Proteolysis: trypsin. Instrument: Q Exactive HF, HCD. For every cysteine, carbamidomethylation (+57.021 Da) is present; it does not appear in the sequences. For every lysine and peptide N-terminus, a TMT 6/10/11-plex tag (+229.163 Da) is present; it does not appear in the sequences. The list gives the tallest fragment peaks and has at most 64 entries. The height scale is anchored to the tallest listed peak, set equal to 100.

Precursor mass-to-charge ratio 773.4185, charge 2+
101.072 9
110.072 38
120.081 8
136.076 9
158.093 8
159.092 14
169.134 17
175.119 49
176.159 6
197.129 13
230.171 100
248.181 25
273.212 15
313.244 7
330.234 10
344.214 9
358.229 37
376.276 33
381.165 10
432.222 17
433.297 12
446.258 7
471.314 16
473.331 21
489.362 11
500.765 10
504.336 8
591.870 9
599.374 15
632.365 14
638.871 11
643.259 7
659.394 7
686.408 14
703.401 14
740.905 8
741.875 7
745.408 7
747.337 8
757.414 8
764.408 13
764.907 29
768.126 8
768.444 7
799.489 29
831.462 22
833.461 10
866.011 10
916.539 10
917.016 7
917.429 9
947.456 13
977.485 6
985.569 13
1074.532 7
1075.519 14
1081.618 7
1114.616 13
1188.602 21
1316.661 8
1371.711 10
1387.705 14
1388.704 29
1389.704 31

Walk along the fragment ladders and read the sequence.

With a charge of 2+, the precursor at m/z 773.4185 amounts to 1544.822 Da as a neutral molecule.

The y series is read from the C-terminus and starts from water plus a proton (19.018):
y1 175.119: +156.101 = R
y3 432.222: +257.103 = a gap consistent with A + W, or C(+57.02) + P, or E + Q
y5 747.337: +315.115 = a gap consistent with E + W
y7 947.456: +200.119 = a gap consistent with L/I + S, or T + V
y8 1075.519: +128.063 = Q
y9 1188.602: +113.083 = L/I
Delta mass, final y ion to intact peptide (MH+): 357.23 = Q with the terminal +229.16

We read the b series from the N-terminus, starting from a proton (1.007):
b1 358.229: +357.222 = Q with the terminal +229.16
b2 471.314: +113.085 = L/I
b3 599.374: +128.060 = Q
b4 686.408: +87.034 = S
b5 799.489: +113.081 = L/I
b6 985.569: +186.080 = W
b7 1114.616: +129.047 = E
b9 1371.711: +257.095 = a gap consistent with C(+57.02) + P, or E + Q
Step from the last b ion to MH+ less water: 156.11 = R

From these steps alone: QLQSLWE[257.095]R. Mass does not tell L from I, so L stands for either.

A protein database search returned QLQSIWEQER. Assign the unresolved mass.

The gap of 257.095 is QE, calculated 257.101.
Peptide mass: 1544.815 Da (calculated).

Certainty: secure
Fragment annotation:
immonium Q	101.072
y1-NH3	158.093
immonium W	159.092
y1	175.119
intact tag	230.171
a1	330.234
b1	358.229
y3	432.222
b2	471.314
b3	599.374
b4	686.408
y5	747.337
precursor-H2O^2	764.408
precursor-NH3^2	764.907
b5	799.489
y7	947.456
b6	985.569
y8	1075.519
b7	1114.616
y9	1188.602
b9	1371.711
Another precursor seems to contribute: SIMAAAGVPVVEGYHGNDQSDECLKEHAGK (5+, m/z 772.20): y1 376.276, y2 433.297, y3 504.336, b4 632.365, b5 703.401, b7 831.462